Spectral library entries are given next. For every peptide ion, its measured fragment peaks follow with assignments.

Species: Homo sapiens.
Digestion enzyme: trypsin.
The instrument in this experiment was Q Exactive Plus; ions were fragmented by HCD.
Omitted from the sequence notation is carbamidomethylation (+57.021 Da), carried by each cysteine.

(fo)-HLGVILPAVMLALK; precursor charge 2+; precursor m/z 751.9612
101.071  9
104.053  10 <Imm-M>
110.072  34 <Imm-H>
112.132  4
120.081  37
129.102  18 <y1-H2O>
130.086  10 <y1-NH3>
136.076  16
137.580  5
138.066  10 <a1>
141.102  6 <internal-PA-CO>
143.082  6
147.113  19 <y1>
165.101  5
166.061  90 <b1>
169.097  8 <internal-PA>
169.496  5
172.699  5
173.128  30
175.119  20
187.108  5
201.123  13
211.145  7 <internal-LP>
228.134  7
243.133  6
251.150  25 <a2>
257.125  6
260.196  10 <y2>
268.164  10 <internal-PAV>
279.144  35 <b2>
310.214  7
318.156  11 <b3-H2O>
331.232  8 <y3>
336.166  100 <b3>
344.153  6
366.755  6
389.227  13
399.206  8 <internal-PAVM>
407.238  34 <a4>
417.224  14 <b4-H2O>
435.235  67 <b4>
436.233  10
444.318  10 <y4>
465.286  6
468.652  5
475.266  7
512.290  20 <internal-PAVML>
521.302  7 <b10-H2O 2+>
530.300  7 <b10 2+>
548.320  32 <b5>
579.283  6
583.325  21 <internal-PAVMLA>
612.315  9
625.368  7
643.392  5 <b6-H2O>
651.370  6
655.300  10
661.402  13 <b6>
668.405  6
678.675  7
696.406  14
742.956  8 <p-H2O 2+>
774.378  31
809.489  10
829.459  9
842.516  44 <y8>
843.509  18
910.555  8 <b9-H2O>
955.608  22 <y9>
956.593  12
960.537  9
1068.691  22 <y10>
1069.674  18
1073.625  14
1112.124  6
1150.750  6
1224.757  11 <y12>
1374.796  7
Match confidence: fairly confident

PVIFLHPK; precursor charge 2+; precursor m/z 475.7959
101.071  6
101.108  2 <Imm-K>
102.055  3
104.053  3
110.071  49 <Imm-H>
112.087  2
116.071  2
120.081  22 <Imm-F>
129.102  50 <y1-H2O>
130.065  2
130.086  8 <y1-NH3>
132.081  4
136.076  11
138.066  2
143.118  3
147.113  14 <y1>
157.097  4
157.133  7
158.092  3
159.092  10
166.061  2
169.133  100 <a2>
170.060  10
173.128  7
175.119  12
176.107  3
177.102  2
178.134  3
185.092  2
185.129  8
185.164  4 <internal-VI-CO>
197.128  48 <b2>
199.180  2
200.139  2
201.123  2
213.160  2 <internal-VI>
216.101  2
216.123  7
221.128  38
223.154  8 <internal-LH-CO>
226.155  6 <y2-H2O>
233.164  6 <internal-IF-CO>
234.124  2
235.119  7 <internal-HP>
242.185  3
244.165  36 <y2>
249.123  8
251.150  7 <internal-LH>
259.092  2
261.159  7 <internal-IF>
278.153  4
288.202  2
299.102  2
310.212  8 <b3>
336.177  2
345.204  4
353.196  2
360.229  5 <internal-VIF>
361.197  2
363.214  5 <y3-H2O>
374.245  2 <internal-IFL>
380.208  3
381.224  13 <y3>
389.185  2
398.218  21 <internal-FLH>
400.224  5
402.245  3
418.219  3
426.212  5
429.288  3 <a4>
457.281  7 <b4>
459.267  13
473.314  2 <internal-VIFL>
483.308  18
492.284  3
494.308  5 <y4>
511.303  22 <internal-IFLH>
536.236  2
547.262  2
548.824  2
570.367  2 <b5>
580.285  3
582.378  5
610.371  9
635.308  3
641.376  17 <y5>
654.318  1
671.232  1
671.347  32
679.428  3 <a6>
707.421  2 <b6>
746.325  2
754.460  37 <y6>
764.340  2
767.347  7
799.442  5
853.529  11 <y7>
854.377  14
912.521  2
983.557  2
Match confidence: confident